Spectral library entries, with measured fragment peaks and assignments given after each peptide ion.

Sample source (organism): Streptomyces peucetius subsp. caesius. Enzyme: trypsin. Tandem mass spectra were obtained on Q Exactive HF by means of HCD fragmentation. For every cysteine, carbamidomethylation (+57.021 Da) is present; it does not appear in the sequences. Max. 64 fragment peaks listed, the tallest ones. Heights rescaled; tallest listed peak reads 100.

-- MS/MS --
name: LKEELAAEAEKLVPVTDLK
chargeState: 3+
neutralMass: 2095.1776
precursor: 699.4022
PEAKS
145.098 ... 14;
147.113 ... 22 (y1+);
157.134 ... 13;
159.091 ... 15;
169.097 ... 31;
169.134 ... 19;
173.092 ... 12;
175.120 ... 23;
185.130 ... 13;
197.128 ... 15;
201.087 ... 10;
214.119 ... 18;
225.161 ... 10 (b2-NH3+);
235.108 ... 9;
240.134 ... 23;
242.187 ... 27 (b2+);
243.135 ... 16;
258.145 ... 14;
259.094 ... 16;
260.197 ... 45 (y2+);
263.103 ... 42;
268.166 ... 17;
285.156 ... 14;
286.141 ... 15;
298.176 ... 9 (b5-H2O++);
301.510 ... 23;
312.156 ... 18;
334.141 ... 40;
354.169 ... 11;
371.230 ... 15 (b3+);
375.228 ... 10 (y3+);
395.193 ... 9;
413.203 ... 37 (int PVTD);
474.306 ... 9;
476.272 ... 19 (y4+);
515.293 ... 10;
526.289 ... 10 (int PVTDL);
536.285 ... 11;
642.349 ... 9;
660.367 ... 22;
665.324 ... 14;
672.394 ... 100 (y6+);
714.390 ... 13;
764.390 ... 10;
771.457 ... 25 (y7+);
811.444 ... 11;
823.427 ... 39;
884.533 ... 16;
925.505 ... 11;
928.006 ... 18 (y17++);
928.508 ... 23 (y17++ iso1);
952.477 ... 47;
955.511 ... 12 (b9+);
968.478 ... 29;
1018.537 ... 11;
1019.540 ... 11;
1065.551 ... 11;
1084.554 ... 18 (b10+);
1092.075 ... 11;
1092.566 ... 26;
1115.549 ... 14;
1142.092 ... 10;
1183.610 ... 11;
1212.703 ... 13
Reliability: 99%